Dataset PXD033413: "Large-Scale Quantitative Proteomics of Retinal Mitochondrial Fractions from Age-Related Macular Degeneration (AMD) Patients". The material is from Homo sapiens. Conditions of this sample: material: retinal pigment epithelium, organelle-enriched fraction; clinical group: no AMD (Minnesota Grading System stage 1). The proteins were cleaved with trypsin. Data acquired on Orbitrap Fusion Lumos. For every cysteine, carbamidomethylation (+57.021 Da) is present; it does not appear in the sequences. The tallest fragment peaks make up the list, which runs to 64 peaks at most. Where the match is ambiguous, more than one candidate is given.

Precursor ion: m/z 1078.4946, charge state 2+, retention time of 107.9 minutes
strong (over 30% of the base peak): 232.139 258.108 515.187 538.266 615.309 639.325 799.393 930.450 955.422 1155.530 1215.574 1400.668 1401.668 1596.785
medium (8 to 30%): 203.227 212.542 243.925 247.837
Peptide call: AADMGNPVGQS(+27.99)GLGMAYLYGR 40%
Assignments:
232.139 y2
258.108 b3
930.450 y8
1215.574 y11
1400.668 y13
1401.668 y13 iso1
1596.785 y15